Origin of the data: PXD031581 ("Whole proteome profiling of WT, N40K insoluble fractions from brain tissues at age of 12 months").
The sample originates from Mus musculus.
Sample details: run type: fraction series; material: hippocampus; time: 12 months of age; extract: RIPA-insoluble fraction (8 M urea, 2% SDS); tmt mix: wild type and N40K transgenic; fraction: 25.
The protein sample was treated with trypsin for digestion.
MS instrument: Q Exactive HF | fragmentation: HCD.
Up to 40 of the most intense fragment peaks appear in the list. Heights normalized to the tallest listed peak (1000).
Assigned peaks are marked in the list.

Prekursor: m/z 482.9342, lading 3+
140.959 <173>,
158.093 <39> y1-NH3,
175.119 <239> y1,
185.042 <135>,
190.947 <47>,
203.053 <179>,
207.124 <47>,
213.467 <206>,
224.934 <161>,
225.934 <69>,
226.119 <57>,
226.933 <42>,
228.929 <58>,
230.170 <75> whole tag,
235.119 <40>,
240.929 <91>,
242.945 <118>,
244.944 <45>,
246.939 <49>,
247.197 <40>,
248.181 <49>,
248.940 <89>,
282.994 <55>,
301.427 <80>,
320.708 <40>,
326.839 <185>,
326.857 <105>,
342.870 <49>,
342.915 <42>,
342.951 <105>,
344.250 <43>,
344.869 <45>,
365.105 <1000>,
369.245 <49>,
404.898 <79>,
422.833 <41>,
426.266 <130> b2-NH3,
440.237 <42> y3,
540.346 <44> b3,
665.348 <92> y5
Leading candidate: (tmt)-RGPQNPQQHR - 0.90
Calculated monoisotopic mass: 1445.7803 Da
Mass error: +0.3 ppm
Share of listed intensity explained: 15%
Backbone bonds with an ion: 4 of 9
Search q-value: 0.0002
Taxon: Mus musculus
Precursor neutral mass: 1445.781 Da
Order not fixed by the main ion series: R1-P3, Q4-N5, P6-Q7, Q8-H9